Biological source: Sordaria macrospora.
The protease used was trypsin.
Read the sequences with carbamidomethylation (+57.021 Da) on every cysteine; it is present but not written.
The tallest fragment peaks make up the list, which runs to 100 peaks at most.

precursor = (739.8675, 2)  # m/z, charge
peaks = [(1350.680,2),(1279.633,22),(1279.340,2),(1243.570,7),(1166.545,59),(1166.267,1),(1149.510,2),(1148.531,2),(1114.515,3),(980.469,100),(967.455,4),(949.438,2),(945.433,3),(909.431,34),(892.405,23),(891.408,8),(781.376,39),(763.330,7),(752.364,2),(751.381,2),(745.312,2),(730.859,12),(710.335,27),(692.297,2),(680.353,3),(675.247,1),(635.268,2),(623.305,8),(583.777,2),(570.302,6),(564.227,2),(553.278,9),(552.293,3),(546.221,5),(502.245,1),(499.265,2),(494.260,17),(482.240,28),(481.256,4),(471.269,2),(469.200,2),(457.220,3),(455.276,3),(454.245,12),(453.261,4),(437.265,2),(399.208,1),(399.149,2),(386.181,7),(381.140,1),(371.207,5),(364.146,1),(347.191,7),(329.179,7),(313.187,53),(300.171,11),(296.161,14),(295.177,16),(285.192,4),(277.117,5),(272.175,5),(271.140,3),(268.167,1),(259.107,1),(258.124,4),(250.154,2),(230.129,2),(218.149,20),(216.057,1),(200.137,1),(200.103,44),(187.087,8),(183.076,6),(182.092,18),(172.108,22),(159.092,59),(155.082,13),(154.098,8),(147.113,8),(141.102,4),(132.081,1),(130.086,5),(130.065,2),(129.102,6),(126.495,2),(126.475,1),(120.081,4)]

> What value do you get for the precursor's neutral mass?
1477.720 Da; that is (m/z − 1.00728) times 2.

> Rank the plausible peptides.
QALWAQASEFEAK
Conf.: 99%

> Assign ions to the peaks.
147.113	y(1)
218.149	y(2)
347.191	y(3)
494.260	y(4)
623.305	y(5)
710.335	y(6)
781.376	y(7)
909.431	y(8)
980.469	y(9)
1166.545	y(10)
583.777	y(10)^2
1279.633	y(11)
1350.680	y(12)
200.103	b(2)
313.187	b(3)
499.265	b(4)
570.302	b(5)
129.102	y(1)-H2O
130.086	y(1)-NH3
329.179	y(3)-H2O
892.405	y(8)-NH3
1148.531	y(10)-H2O
1149.510	y(10)-NH3
182.092	b(2)-H2O
183.076	b(2)-NH3
295.177	b(3)-H2O
296.161	b(3)-NH3
481.256	b(4)-H2O
482.240	b(4)-NH3
552.293	b(5)-H2O
553.278	b(5)-NH3
680.353	b(6)-H2O
751.381	b(7)-H2O
752.364	b(7)-NH3
967.455	b(9)-H2O
1243.570	b(11)-H2O
172.108	a(2)
285.192	a(3)
471.269	a(4)
730.859	prec-H2O^2
230.129	int(WA-CO)
258.124	int(WA)
259.107	int(EF-H2O)
271.140	int(AQA)
272.175	int(LW-CO)
277.117	int(EF)
300.171	int(LW)
371.207	int(ALW)
386.181	int(WAQ)
457.220	int(WAQA)
120.081	imm(F)
159.092	imm(W)

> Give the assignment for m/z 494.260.
The peak at m/z 494.260 belongs to y(4), i.e. the last 4 residues (FEAK), charge 1+.

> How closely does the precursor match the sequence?
Theoretical m/z = 739.8673, thus error = +0.2 ppm.